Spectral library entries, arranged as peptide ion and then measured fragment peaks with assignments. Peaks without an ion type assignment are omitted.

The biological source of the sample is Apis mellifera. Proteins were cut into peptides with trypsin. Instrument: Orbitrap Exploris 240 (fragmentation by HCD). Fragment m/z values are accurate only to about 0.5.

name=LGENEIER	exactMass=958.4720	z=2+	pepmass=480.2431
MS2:
143.21 / 151 = a2
171.12 / 294 = b2
175.18 / 443 = y1
287.20 / 74 = y2-NH3
304.22 / 230 = y2
400.29 / 55 = y3-NH3
417.31 / 329 = y3
528.32 / 58 = y4-H2O
546.39 / 183 = y4
643.35 / 67 = y5-NH3
660.39 / 432 = y5
661.36 / 159 = y5+i
771.43 / 54 = y6-H2O
789.50 / 234 = y6
790.45 / 112 = y6+i
828.47 / 61 = y7-H2O
829.51 / 112 = y7-NH3
846.50 / 999 = y7
847.47 / 488 = y7+i
//
Probability correct: 99%

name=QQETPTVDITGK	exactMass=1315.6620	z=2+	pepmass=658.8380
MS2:
129.15 / 779 = y1-H2O
147.19 / 416 = y1
204.16 / 571 = y2
239.15 / 388 = b2-H2O
240.15 / 999 = b2-NH3
305.23 / 566 = y3
369.17 / 296 = b3-NH3
418.30 / 370 = y4
470.24 / 268 = b4-NH3
533.38 / 386 = y5
830.55 / 884 = y8
831.48 / 350 = y8+i
881.50 / 305 = b8-H2O
//
Probability correct: 99%

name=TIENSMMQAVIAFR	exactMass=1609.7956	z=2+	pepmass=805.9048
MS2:
175.22 / 163 = y1
187.26 / 999 = a2
215.23 / 246 = b2
393.29 / 205 = y3
506.42 / 149 = y4
605.44 / 107 = y5
676.46 / 216 = y6 or b6
935.61 / 182 = y8
1066.66 / 76 = y9
//
Probability correct: 99%

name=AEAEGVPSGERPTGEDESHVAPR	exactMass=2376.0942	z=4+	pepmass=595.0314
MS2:
157.22 / 67 = y1-H2O
173.26 / 517 = a2
201.22 / 681 = b2
255.26 / 73 = y2-NH3
272.30 / 151 = y2
290.30 / 101 = y5^2
333.79 / 53 = y6^2
343.32 / 161 = y3
442.37 / 208 = y4
579.42 / 75 = y5
608.05 / 999 = y17^3
666.46 / 63 = y6
795.58 / 66 = y7
818.98 / 58 = y15^2
862.51 / 173 = y16^2
911.07 / 472 = y17^2
//
Probability correct: 99%